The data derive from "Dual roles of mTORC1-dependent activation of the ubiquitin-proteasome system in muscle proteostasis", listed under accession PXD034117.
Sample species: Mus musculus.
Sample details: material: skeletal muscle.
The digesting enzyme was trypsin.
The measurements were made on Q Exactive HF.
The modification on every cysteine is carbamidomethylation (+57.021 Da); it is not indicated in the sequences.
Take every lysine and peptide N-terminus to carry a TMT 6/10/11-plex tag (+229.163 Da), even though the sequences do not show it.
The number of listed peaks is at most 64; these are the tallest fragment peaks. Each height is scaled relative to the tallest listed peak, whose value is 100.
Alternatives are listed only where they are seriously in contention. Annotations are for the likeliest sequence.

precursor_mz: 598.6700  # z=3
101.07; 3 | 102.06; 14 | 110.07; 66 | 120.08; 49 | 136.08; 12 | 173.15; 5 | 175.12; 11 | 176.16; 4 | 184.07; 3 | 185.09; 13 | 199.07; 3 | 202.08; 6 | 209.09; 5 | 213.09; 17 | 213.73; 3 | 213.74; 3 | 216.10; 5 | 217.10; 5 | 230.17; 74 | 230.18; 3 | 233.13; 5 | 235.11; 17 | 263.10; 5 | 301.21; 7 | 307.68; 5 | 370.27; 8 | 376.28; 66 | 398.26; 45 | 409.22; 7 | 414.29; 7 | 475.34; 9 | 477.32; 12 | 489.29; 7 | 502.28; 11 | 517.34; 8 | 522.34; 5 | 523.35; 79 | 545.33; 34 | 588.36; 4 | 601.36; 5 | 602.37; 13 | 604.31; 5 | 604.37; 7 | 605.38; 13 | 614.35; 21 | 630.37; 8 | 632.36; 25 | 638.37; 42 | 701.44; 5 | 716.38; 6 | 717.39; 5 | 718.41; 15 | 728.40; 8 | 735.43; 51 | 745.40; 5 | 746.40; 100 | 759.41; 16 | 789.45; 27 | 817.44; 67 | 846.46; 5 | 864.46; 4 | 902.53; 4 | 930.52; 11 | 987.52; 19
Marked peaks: 376.28 -> y(1) +K; 523.35 -> y(2) +F; 638.37 -> y(3) +D; 735.43 -> y(4) +P; 864.46 -> y(5) +E; 398.26 -> b(2) +PA; 545.33 -> b(3) +F; 632.36 -> b(4) +S; 746.40 -> b(5) +N; 817.44 -> b(6) +A; 930.52 -> b(7) +L; 846.46 -> y(5)-H2O; 614.35 -> b(4)-H2O; 728.40 -> b(5)-H2O; 370.27 -> a(2); 517.34 -> a(3); 604.37 -> a(4); 718.41 -> a(5); 789.45 -> a(6); 902.53 -> a(7); 184.07 -> internal SN-H2O; 185.09 -> internal PD-CO; 202.08 -> internal SN; 213.09 -> internal PD; 217.10 -> internal FS-H2O; 235.11 -> internal FS; 263.10 -> internal DF; 102.06 -> Imm-E; 120.08 -> Imm-F; 230.17 -> intact tag
Putative peptide: PAFSNALEPDFK (very high)
Mods: only the fixed ones
Precursor mass error: +6.5 ppm
Share of listed intensity explained: 73%
Organism: Mus musculus
Precursor neutral mass: 1792.988 Da